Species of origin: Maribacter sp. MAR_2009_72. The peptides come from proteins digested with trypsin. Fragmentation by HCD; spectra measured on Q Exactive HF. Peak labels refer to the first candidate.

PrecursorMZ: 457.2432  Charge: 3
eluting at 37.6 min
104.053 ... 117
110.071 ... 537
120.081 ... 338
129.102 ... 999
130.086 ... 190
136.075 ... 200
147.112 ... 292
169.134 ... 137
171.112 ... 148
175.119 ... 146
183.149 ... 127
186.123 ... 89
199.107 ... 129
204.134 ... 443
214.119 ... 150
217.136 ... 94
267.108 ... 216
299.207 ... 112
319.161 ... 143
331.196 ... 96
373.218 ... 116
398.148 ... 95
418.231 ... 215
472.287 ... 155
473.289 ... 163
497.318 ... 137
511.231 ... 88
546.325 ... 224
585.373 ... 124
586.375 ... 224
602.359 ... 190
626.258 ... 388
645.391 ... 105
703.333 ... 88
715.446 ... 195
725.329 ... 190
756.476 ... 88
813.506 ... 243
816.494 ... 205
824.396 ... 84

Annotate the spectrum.
147.112 is y1+ +K, 204.134 is y2+ +G, 319.161 is y3+ +D, 418.231 is y4+ +V, 546.325 is y5+ +K, 645.391 is y6+ +V, 267.108 is b2+ +HE, 398.148 is b3+ +M, 511.231 is b4+ +L, 626.258 is b5+ +D, 725.329 is b6+ +V, 824.396 is b7+ +V, 129.102 is y1-H2O+, 130.086 is y1-NH3+, 186.123 is y2-H2O+, 104.053 is M immonium, 110.071 is H immonium

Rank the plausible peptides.
1) HEMLDVVKVDGK [almost certain, 99%]